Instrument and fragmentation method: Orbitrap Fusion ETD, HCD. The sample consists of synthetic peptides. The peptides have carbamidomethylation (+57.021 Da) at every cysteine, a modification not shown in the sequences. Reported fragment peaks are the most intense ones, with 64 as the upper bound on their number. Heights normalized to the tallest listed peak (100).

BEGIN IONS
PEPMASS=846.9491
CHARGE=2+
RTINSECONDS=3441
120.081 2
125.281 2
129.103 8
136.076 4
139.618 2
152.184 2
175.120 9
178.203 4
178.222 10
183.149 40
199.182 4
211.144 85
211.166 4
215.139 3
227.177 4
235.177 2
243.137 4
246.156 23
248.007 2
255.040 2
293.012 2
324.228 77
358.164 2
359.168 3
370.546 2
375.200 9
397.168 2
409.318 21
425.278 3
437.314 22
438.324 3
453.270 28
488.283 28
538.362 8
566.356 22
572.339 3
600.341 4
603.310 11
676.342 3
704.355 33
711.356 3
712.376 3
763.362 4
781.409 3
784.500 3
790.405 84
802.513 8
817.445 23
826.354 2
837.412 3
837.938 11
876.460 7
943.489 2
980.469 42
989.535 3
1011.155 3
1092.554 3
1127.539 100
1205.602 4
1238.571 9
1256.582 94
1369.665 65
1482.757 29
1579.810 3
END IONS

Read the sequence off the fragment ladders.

A precursor at m/z 846.9491 with charge 2+ means a neutral mass of 1691.884 Da.

y series from the C-terminal end, starting value H2O + H+ (19.018):
y1 175.120: +156.102 = R
y2 246.156: +71.036 = A
y3 375.200: +129.044 = E
y4 488.283: +113.083 = L/I
y5 603.310: +115.027 = D
y6 704.355: +101.045 = T
y7 817.445: +113.090 = L/I
y8 980.469: +163.024 = M(+31.99)
y9 1127.539: +147.070 = F
y10 1256.582: +129.043 = E
y11 1369.665: +113.083 = L/I
y12 1482.757: +113.092 = L/I
y13 1579.810: +97.053 = P
Subtract the last y ion from the whole peptide (MH+): 113.08 = L/I

b ions, from the N-terminus, starting at a proton (1.007):
b2 211.144: +210.137 = a gap (could be L/I + P, in either order)
b3 324.228: +113.084 = L/I
b4 437.314: +113.086 = L/I
b5 566.356: +129.042 = E
b7 876.460: +310.104 = a gap (could be M(+15.99) + Y, in either order)
b8 989.535: +113.075 = L/I
b10 1205.602: +216.067 = a gap (could be D + T, or E + S, in either order)

LPLLEFM(diox)ITDLEAR matches; calculated mass 1691.880 Da. Note that the steps do not separate L from I.

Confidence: 0.90
Annotation: 120.08: imm F, 175.12: y1, 183.15: a2, 199.18: internal-LL-CO, 211.14: b2, 215.14: internal-IT, 227.18: internal-LL, 243.14: internal-LE, 246.16: y2, 324.23: b3, 358.16: internal-DLE, 375.20: y3, 409.32: a4, 437.31: b4, 438.32: b4 isotope, 453.27: internal-PLLE, 488.28: y4, 538.36: a5, 566.36: b5, 600.34: internal-PLLEF, 603.31: y5, 676.34: y11-H2O²⁺, 704.36: y6, 763.36: internal-PLLEFM(diox), 781.41: y13-H2O²⁺, 790.41: y13²⁺, 817.45: y7, 837.94: precursor-H2O²⁺, 876.46: b7, 980.47: y8, 989.54: b8, 1127.54: y9, 1205.60: b10, 1238.57: y10-H2O, 1256.58: y10, 1369.67: y11, 1482.76: y12, 1579.81: y13